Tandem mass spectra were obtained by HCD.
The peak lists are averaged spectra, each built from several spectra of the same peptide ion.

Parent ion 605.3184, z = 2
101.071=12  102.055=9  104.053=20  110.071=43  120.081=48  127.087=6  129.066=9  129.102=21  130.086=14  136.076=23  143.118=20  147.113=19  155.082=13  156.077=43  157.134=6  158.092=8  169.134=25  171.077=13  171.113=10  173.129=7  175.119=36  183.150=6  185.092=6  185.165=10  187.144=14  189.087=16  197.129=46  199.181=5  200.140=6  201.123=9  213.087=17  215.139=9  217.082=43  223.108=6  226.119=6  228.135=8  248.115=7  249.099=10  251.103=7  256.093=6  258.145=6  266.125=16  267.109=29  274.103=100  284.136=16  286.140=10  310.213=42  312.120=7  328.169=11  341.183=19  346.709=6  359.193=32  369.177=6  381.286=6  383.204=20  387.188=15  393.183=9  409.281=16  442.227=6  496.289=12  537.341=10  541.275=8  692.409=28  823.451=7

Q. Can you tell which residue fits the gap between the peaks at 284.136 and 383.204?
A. A residue mass of 99.068, that of valine (V), matches the observed gap of 99.068.

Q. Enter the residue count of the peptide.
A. The peptide has 11 residues.

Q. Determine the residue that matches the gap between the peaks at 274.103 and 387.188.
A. gap=113.085; residue=leucine or isoleucine (L/I); residue mass=113.084

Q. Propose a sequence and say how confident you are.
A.
1. TDGLMPVIVQH | 0.99

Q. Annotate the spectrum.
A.
  101.071 imm Q
  104.053 imm M
  110.071 imm H
  156.077 y1
  189.087 a2
  217.082 b2
  256.093 b3-H2O
  266.125 y2-H2O
  267.109 y2-NH3
  274.103 b3
  284.136 y2
  286.140 int. DGL
  310.213 int. PVI
  328.169 int. MPV
  346.709 y6^2
  359.193 a4
  369.177 b4-H2O
  383.204 y3
  387.188 b4
  409.281 int. PVIV
  496.289 y4
  537.341 int. PVIVQ
  692.409 y6
  823.451 y7

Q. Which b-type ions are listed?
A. b2, b3 and b4.

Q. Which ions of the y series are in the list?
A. y1, y2, y3, y4, y6 and y7.